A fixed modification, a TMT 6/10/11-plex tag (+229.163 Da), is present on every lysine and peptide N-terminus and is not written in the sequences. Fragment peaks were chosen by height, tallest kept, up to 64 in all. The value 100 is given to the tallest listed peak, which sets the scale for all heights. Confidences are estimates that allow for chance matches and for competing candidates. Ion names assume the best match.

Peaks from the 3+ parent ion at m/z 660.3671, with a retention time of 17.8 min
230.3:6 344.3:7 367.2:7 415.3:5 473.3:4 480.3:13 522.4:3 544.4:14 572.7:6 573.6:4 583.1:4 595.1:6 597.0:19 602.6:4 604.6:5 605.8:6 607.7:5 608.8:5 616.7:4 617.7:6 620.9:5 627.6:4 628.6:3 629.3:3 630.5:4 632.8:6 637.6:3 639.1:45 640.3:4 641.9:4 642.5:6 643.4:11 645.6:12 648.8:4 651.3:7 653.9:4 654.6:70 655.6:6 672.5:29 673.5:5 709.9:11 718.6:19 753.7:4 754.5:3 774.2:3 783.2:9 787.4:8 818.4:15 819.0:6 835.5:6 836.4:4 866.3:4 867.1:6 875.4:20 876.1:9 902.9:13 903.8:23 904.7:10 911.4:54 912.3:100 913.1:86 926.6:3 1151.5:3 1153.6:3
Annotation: 344.3 (b(1)) | 415.3 (b(2)) | 473.3 (y(2)) | 544.4 (y(3) or b(3)) | 597.0 (b(6)^2+) | 645.6 (b(7)-18^2+ or y(7)-18^2+) | 672.5 (y(4)) | 673.5 (y(4) isotope) | 718.6 (b(8)^2+ or y(8)^2+) | 783.2 (y(9)^2+) | 787.4 (y(5)) | 818.4 (y(10)^2+ or b(5)-17) | 835.5 (b(5)) | 836.4 (b(5) isotope)
Assignment: NAEQYKDQAD[Dehydrated]K
Match probability: 0.65
Not ruled out: NAEQYKD[Dehydrated]QADK (confidence 0.25)
Protein match: Myosin-9 (MYH9, P35579)
Taxon: Homo sapiens
Precursor neutral mass: 1978.079 Da

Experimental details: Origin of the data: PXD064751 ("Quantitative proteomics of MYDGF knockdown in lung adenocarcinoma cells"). Source organism: Homo sapiens. The sample was digested using trypsin. Spectra from Orbitrap Fusion Lumos, fragmentation method CID. Expect fragment mass errors of up to 0.5 m/z.